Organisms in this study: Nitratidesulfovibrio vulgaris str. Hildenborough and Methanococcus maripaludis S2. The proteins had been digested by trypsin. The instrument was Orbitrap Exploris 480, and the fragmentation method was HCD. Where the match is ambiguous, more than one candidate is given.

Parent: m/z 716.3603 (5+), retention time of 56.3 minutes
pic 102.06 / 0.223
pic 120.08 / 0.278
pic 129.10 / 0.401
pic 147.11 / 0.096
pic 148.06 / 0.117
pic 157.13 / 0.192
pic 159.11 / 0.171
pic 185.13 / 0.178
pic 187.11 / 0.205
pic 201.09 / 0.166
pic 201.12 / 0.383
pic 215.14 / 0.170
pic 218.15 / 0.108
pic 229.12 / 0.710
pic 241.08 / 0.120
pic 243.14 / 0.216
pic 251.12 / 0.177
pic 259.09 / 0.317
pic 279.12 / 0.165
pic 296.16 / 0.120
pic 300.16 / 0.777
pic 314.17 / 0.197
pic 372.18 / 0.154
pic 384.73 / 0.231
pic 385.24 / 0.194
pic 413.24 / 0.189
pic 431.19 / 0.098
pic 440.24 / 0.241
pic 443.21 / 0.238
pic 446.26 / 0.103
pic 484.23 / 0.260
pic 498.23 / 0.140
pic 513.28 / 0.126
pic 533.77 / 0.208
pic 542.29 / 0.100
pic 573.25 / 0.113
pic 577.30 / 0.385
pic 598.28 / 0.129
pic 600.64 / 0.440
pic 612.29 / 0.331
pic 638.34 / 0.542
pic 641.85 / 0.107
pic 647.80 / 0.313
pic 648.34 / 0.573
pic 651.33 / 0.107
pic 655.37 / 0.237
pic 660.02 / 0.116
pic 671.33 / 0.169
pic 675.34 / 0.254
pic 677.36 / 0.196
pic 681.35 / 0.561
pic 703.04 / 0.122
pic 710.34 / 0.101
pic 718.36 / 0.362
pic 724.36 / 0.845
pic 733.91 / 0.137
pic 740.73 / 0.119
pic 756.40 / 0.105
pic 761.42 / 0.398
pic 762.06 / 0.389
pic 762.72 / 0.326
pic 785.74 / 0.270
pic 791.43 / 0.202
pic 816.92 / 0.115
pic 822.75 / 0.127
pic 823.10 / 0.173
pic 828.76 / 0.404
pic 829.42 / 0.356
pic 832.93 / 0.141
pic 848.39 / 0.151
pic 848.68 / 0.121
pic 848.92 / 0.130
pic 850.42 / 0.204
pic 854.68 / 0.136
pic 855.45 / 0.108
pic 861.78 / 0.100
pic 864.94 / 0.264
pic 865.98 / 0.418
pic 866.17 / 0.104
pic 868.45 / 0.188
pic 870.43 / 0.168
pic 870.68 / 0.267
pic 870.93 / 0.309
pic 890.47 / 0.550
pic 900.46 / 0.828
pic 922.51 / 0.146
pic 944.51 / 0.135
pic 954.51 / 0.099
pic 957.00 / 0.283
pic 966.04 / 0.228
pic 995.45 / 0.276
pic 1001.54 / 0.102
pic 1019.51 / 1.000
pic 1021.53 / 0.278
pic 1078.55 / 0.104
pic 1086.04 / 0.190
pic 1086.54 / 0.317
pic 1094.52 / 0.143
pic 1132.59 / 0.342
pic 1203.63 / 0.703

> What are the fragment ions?
440.24 -> y4; 655.37 -> y6 +SK; 384.73 -> y7²⁺ +L; 954.51 -> y9 +AD; 513.28 -> y10²⁺ +A; 641.85 -> y12²⁺ +KE; 677.36 -> y13²⁺ +A; 733.91 -> y14²⁺ +I; 791.43 -> y15²⁺ +D; 864.94 -> y16²⁺ +M(ox); 900.46 -> y17²⁺ +A; 600.64 -> y17³⁺; 957.00 -> y18²⁺ +I; 638.34 -> y18³⁺; 1021.53 -> y19²⁺ +E; 681.35 -> y19³⁺; 1086.04 -> y20²⁺ +E; 724.36 -> y20³⁺; 762.06 -> y21³⁺ +L; 785.74 -> y22³⁺ +A; 828.76 -> y23³⁺ +E; 861.78 -> y24³⁺ +V; 187.11 -> b2 +VS; 573.25 -> b6; 848.39 -> b8 +KM(ox); 995.45 -> b9 +F; 498.23 -> b9²⁺; 1094.52 -> b10 +V; 612.29 -> b11²⁺ +E; 647.80 -> b12²⁺ +A; 159.11 -> a2; 296.16 -> internal-EAL-H2O; 300.16 -> internal-VEA; 314.17 -> internal-EAL; 372.18 -> internal-LEE; 413.24 -> internal-VEAL; 443.21 -> internal-EALE; 102.06 -> Imm-E; 120.08 -> Imm-F; 1086.54 -> y20²⁺+i

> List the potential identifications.
1. VSEDAAKM(ox)FVEALEEIAM(ox)DIAKEAADLSKHAGR - 0.99

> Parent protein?
Archaeal histone A (HMmA, Q6M085, Methanococcus maripaludis), residues 21 to 53.

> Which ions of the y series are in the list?
y4, y6, y7, y9, y10, y12, y13, y14, y15, y16, y17, y18, y19, y20, y21, y22, y23 and y24.

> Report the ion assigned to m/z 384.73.
The annotation at m/z 384.73 is y7²⁺, which stands for the last 7 residues (LSKHAGR), charge 2+.